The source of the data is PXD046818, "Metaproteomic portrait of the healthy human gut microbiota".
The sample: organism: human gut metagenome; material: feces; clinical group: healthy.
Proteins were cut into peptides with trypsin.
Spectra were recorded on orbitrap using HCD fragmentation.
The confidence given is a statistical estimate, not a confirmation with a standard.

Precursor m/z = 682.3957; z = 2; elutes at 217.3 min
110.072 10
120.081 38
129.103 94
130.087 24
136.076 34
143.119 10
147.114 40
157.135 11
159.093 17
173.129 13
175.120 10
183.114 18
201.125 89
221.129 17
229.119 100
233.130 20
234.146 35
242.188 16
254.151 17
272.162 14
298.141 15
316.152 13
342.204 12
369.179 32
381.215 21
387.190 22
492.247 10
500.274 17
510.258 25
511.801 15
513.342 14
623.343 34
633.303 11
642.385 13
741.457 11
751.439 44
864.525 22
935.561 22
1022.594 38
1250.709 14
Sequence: IDLSAIKIEFSK [near certain]
Molecular formula: C63H106N14O19 | Calculated mass: 1362.7759 Da | Error: +0.7 ppm | Bond coverage: 11 of 11 | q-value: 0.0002 | Observed mass: 1362.777 Da | Order not shown by the fragments: none
Annotation:
147.114  y1 +K
234.146  y2 +S
381.215  y3 +F
510.258  y4 +E
623.343  y5 +I
751.439  y6 +K
864.525  y7 +I
935.561  y8 +A
1022.594  y9 +S
511.801  y9 2+
1250.709  y11 +DL
229.119  b2 +ID
342.204  b3 +L
500.274  b5 +SA
741.457  b7 +IK
129.103  y1-H2O
130.087  y1-NH3
492.247  y4-H2O
201.125  a2
242.188  internal IK
254.151  internal LSA-H2O
272.162  internal LSA
298.141  internal DLS-H2O
316.152  internal DLS
387.190  internal DLSA
120.081  imm F